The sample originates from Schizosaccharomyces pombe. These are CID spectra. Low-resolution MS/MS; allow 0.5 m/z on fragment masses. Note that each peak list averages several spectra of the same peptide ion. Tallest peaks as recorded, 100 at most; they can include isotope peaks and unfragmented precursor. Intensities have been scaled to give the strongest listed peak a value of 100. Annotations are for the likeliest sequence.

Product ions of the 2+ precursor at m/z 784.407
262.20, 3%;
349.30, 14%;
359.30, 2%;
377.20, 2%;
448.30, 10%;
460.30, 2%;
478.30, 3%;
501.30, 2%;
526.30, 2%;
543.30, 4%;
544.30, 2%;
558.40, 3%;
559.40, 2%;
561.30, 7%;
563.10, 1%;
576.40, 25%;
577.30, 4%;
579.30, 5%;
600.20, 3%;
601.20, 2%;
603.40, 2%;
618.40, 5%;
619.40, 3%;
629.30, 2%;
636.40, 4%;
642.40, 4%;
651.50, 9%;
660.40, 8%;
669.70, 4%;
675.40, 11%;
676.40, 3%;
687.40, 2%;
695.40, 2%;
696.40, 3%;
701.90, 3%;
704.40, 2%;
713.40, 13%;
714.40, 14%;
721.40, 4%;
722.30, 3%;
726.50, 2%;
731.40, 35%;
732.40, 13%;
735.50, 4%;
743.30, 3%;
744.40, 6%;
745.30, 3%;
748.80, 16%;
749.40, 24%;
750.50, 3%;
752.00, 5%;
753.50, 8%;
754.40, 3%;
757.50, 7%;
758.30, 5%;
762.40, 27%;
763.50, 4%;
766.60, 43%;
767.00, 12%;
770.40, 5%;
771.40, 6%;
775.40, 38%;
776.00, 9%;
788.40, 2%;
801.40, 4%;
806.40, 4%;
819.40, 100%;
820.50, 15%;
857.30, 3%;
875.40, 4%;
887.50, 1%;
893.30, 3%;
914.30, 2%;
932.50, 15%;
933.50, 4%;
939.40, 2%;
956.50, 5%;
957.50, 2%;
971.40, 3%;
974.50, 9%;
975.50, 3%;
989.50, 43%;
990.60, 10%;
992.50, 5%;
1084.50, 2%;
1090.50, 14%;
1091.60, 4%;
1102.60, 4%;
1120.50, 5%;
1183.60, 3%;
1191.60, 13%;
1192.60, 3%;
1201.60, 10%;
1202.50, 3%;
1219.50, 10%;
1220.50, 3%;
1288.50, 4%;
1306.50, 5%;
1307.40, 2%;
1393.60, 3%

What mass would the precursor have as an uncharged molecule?
1566.799 Da; that is (m/z − 1.00728) times 2.

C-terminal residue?
Arginine (R)

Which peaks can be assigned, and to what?
262.20	y2 +SR
448.30	y4 +VS
576.40	y5 +Q
675.40	y6 +V
762.40	y7 +S
819.40	y8 +G
932.50	y9 +I
989.50	y10 +G
1090.50	y11 +T
1191.60	y12 +T
660.40	y13++ +Q
377.20	b3 +FTQ
478.30	b4 +T
579.30	b5 +T
636.40	b6 +G
749.40	b7 +I
806.40	b8 +G
992.50	b10 +SV
1120.50	b11 +Q
1219.50	b12 +V
1393.60	b14 +SS
744.40	y7-H2O
801.40	y8-H2O
651.50	y13-H2O++
460.30	b4-H2O
561.30	b5-H2O
731.40	b7-H2O
788.40	b8-H2O
875.40	b9-H2O
974.50	b10-H2O
1102.60	b11-H2O
1201.60	b12-H2O
721.40	a7
349.30	y3 or a3
775.40	precursor-H2O++
577.30	y5 iso1
676.40	y6 iso1
732.40	b7-H2O iso1
750.50	b7 iso1
763.50	y7 iso1
820.50	y8 iso1
933.50	y9 iso1
990.60	y10 iso1
1091.60	y11 iso1
1192.60	y12 iso1
1220.50	b12 iso1

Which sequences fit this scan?
FTQTTGIGSVQVSSR [0.99]

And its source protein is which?
DNA-directed RNA polymerase I subunit rpa49 (rpa49, O14086), residues 321 to 335.

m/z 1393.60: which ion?
The peak at m/z 1393.60 is b14: the first 14 residues (FTQTTGIGSVQVSS), charge 1+.

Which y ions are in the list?
y2, y4, y5, y6, y7, y8, y9, y10, y11, y12 and y13.